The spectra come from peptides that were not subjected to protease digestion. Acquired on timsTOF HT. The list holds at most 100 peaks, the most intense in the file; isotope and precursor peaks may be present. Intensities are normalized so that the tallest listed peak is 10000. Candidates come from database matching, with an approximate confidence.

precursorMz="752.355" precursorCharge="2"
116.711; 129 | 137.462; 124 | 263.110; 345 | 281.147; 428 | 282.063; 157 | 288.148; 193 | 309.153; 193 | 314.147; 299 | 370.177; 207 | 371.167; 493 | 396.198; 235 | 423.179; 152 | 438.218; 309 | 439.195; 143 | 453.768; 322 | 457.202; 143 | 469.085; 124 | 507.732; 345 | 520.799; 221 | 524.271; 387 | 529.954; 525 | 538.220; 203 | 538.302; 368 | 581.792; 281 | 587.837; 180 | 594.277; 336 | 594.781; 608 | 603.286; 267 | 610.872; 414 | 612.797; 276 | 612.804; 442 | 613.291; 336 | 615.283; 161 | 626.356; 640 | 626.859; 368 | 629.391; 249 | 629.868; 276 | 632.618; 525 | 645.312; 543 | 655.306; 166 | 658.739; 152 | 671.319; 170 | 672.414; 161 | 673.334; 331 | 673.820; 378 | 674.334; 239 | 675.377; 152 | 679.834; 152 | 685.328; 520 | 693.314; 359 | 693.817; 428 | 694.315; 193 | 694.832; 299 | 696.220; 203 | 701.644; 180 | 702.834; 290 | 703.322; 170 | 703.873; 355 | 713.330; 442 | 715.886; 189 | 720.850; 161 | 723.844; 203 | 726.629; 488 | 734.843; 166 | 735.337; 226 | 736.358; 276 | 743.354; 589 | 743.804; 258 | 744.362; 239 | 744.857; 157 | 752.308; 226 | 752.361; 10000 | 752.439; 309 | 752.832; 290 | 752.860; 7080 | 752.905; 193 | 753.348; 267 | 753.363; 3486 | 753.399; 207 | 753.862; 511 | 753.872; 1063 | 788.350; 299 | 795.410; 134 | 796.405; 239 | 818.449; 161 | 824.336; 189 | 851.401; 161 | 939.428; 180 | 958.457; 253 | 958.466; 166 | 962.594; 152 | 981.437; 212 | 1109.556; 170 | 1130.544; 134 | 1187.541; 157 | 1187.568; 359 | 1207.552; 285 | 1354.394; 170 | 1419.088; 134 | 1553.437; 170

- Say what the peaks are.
  y2 = 281.147, y4 = 524.271, y6 = 795.410, y7 = 958.466, y9 = 1130.544, y10 = 1187.568, y10++ = 594.277, y12++ = 673.334, y13++ = 723.844, b9 = 824.336, b13++ = 693.817, b6-H2O = 457.202, b12-H2O++ = 603.286, parent-H2O++ = 743.354, parent++ = 752.361, b13++ iso1 = 694.315, parent++ iso1 = 752.860, parent++ iso2 = 753.363, parent++ iso3 = 753.862

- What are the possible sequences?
  1. GTGTGTAYDRKDYV, high

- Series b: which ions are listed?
  b9 and b13.

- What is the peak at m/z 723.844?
  That peak, m/z 723.844, is y13++: the last 13 residues (TGTGTAYDRKDYV), charge 2+.

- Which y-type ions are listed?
  y2, y4, y6, y7, y9, y10, y12 and y13.

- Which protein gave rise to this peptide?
  Claudin-3 (Cldn3, Q9Z0G9), residues 206 to 219.